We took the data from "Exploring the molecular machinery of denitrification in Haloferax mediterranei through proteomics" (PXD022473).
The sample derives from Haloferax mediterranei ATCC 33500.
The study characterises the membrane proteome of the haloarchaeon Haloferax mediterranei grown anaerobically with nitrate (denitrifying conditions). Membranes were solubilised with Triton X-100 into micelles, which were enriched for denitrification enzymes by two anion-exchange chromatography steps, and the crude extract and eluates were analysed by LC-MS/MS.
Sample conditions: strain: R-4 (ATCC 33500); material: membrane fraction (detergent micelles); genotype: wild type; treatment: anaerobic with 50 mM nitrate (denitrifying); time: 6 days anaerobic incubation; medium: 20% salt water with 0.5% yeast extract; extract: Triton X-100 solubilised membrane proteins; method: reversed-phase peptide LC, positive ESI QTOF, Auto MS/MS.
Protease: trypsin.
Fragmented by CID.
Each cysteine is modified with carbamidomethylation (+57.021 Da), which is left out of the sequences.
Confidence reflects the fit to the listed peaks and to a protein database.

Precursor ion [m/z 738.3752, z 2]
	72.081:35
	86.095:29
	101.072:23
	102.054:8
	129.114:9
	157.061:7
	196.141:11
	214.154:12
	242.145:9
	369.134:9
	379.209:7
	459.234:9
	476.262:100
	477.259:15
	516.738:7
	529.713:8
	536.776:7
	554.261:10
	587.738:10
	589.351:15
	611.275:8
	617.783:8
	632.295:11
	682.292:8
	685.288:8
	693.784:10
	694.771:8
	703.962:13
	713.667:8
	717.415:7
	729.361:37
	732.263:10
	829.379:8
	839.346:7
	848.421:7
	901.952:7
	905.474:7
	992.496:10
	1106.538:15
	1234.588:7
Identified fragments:
y3: 379.209
y4: 476.262
y5: 589.351
y6: 717.415
y8: 905.474
y9: 992.496
y10: 1106.538
y11: 1234.588
b2: 242.145
y4-NH3: 459.234
b5-NH3: 554.261
b6-NH3: 611.275
a1: 101.072
a2: 214.154
prec-H2O++: 729.361
imm(L/I): 86.095
imm(R): 129.114
Suggested sequence: QIQNSGMQIPGFR - high, 99%
Mods: none
Formula: C63H102N20O19S
Precursor mass error: +0.5 ppm
Share of listed intensity explained: 58%
Cleavages seen: 8 of 12
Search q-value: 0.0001
Protein match: Protein translocase subunit SecY (secY, I3R7N6)
Protein's organism: Haloferax mediterranei